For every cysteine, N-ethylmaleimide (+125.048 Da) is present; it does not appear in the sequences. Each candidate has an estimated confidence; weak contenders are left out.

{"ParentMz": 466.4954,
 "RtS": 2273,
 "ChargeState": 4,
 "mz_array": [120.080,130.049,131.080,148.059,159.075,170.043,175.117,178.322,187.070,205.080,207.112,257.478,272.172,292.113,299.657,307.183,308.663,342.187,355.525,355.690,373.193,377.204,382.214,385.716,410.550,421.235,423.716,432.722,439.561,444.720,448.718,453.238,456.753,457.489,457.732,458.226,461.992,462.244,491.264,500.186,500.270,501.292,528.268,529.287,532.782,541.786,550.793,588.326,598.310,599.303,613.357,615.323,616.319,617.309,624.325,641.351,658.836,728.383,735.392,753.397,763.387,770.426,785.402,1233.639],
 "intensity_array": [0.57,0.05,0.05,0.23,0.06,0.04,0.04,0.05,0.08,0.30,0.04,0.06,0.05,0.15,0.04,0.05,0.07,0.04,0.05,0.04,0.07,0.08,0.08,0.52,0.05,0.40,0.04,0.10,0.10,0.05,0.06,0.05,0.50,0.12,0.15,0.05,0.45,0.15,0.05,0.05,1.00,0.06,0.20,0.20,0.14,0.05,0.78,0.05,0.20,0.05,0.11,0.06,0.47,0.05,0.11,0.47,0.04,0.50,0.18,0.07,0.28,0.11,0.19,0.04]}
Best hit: RPAGFSFTSAAPASSRPR
Certainty: 0.99
Lower-ranked matches: none
Modifications: none
Formula: C81H127N27O24
Bond coverage: 9 of 17
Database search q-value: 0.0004
Assigned peaks:
| m/z | ion |
|---|---|
| 120.08 | imm F |
| 131.08 | int(SA-CO) |
| 159.08 | int(SA) |
| 175.12 | y1 |
| 257.48 | y7+++ |
| 272.17 | y2 |
| 299.66 | b6-H2O++ |
| 308.66 | b6++ |
| 373.19 | b7-H2O++ |
| 377.20 | y7-NH3++ |
| 385.72 | y7++ |
| 421.24 | y8++ |
| 423.72 | b8-H2O++ |
| 432.72 | b8++ |
| 456.75 | y9++ |
| 461.99 | precursor-H2O++++ |
| 462.24 | precursor-H2O++++ M+1 |
| 491.26 | y10-H2O++ |
| 500.27 | y10++ |
| 501.29 | a5 |
| 529.29 | b5 |
| 541.79 | y11-H2O++ |
| 550.79 | y11++ |
| 588.33 | a6 |
| 598.31 | b6-H2O |
| 615.32 | y12-H2O++ |
| 616.32 | b6 |
| 624.33 | y12++ |
| 658.84 | y13-H2O++ |
| 735.39 | a7 |
| 753.40 | y7-NH3 |
| 763.39 | b7 |
| 770.43 | y7 |

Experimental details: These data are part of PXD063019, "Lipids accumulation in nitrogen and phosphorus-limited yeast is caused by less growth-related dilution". The study covers Yarrowia lipolytica and Rhodotorula toruloides. Experimental condition: strain: IFO0880; material: cells; method: label-free data-dependent acquisition, Orbitrap Fusion Lumos. Digestion of the proteins employed trypsin. Ion dissociation was performed by HCD.